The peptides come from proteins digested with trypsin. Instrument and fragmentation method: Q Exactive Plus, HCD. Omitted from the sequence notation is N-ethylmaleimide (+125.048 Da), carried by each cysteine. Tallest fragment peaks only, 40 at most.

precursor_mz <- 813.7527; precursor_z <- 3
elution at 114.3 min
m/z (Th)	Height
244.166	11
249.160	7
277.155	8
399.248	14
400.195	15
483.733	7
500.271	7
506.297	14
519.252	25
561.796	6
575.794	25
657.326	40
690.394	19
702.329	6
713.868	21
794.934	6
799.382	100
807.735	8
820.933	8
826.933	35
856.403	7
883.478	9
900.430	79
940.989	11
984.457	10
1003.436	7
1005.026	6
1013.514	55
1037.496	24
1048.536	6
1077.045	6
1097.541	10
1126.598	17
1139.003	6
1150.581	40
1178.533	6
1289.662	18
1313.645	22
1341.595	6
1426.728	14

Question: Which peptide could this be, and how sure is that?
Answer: R(+10)EPLPTM(ox)DAIYLITPSDESVR(+10) (confidence 0.99)

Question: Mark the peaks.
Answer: 249.160 internal-IY-CO, 277.155 internal-IY, 400.195 y7^2+, 483.733 b8^2+, 500.271 y4, 506.297 b4, 519.252 b9^2+, 575.794 b10^2+, 657.326 b11^2+, 702.329 y6, 713.868 b12^2+, 799.382 y7, 820.933 b14^2+, 900.430 y8, 1013.514 y9, 1037.496 b9, 1126.598 y10, 1150.581 b10, 1289.662 y11, 1313.645 b11, 1426.728 b12

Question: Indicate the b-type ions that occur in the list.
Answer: b4, b8, b9, b10, b11, b12 and b14.

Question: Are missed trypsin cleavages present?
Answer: No.